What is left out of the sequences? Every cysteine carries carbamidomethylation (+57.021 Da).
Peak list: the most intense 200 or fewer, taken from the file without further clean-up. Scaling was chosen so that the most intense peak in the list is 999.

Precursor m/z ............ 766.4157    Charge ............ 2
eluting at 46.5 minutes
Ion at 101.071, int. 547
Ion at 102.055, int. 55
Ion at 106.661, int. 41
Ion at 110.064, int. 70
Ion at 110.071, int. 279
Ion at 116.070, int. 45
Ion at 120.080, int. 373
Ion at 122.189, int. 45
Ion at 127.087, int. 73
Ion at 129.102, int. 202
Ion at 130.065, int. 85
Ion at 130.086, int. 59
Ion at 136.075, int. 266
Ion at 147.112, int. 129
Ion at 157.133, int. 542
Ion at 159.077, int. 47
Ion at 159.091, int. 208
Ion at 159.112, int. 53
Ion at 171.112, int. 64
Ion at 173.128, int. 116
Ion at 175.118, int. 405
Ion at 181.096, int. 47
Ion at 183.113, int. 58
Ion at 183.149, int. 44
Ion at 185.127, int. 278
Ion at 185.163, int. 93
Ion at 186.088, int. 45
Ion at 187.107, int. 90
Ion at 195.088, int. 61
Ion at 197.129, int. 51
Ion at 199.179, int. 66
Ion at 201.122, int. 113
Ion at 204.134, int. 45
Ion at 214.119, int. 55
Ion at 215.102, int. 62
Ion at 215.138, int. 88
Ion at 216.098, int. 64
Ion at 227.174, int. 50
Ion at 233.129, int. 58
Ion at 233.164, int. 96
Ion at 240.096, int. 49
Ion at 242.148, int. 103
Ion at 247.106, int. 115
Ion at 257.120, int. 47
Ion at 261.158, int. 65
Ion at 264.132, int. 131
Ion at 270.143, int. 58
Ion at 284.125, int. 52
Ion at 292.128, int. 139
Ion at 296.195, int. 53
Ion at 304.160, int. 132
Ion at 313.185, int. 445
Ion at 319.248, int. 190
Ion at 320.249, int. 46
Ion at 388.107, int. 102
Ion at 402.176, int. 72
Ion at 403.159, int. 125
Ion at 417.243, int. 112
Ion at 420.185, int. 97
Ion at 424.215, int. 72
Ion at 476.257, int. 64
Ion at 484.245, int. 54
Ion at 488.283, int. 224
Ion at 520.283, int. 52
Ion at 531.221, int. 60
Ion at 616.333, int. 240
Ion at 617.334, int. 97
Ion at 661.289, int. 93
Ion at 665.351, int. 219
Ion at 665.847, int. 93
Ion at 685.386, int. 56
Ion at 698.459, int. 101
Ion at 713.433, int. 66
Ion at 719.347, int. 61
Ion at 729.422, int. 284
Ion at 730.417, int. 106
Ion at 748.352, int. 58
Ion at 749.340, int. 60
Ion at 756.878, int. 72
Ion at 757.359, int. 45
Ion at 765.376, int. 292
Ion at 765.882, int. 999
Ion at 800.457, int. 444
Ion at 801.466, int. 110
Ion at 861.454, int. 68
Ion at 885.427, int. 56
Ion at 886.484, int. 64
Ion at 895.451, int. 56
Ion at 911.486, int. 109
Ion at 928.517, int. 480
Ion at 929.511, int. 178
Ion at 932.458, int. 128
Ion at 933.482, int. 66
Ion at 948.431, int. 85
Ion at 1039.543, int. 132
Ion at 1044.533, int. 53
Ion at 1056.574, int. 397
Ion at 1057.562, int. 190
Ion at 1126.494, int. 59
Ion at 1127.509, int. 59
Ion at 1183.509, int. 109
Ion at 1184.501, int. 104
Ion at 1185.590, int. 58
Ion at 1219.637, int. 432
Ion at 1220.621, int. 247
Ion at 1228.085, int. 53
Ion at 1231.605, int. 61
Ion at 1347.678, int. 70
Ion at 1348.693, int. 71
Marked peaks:
175.118 y1+
304.160 y2+
417.243 y3+
488.283 y4+
616.333 y5+
729.422 y6+
800.457 y7+
928.517 y8+
1056.574 y9+
1219.637 y10+
185.127 b2+
313.185 b3+
1044.533 b9+
911.486 y8-NH3+
1039.543 y9-NH3+
665.351 y11-H2O++
157.133 a2+
242.148 int. IQ
264.132 int. QY-CO
292.128 int. QY
420.185 int. QYQ
101.071 immonium Q
102.055 immonium E
136.075 immonium Y
617.334 y5+ M+1
665.847 y11-H2O++ M+1
801.466 y7+ M+1
Peptide matches: {"AIQYQQALQALER": 0.99}
Chemical formula: C67H110N20O21
Precursor mass error: +0.9 ppm
Explained intensity: 45%
Bond coverage: 11 of 12
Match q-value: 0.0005
Neutral mass: 1530.817 Da
Residues whose order the peaks leave open: A1-I2

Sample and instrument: Peptides were generated by digestion with trypsin. MS used: Q Exactive HF-X.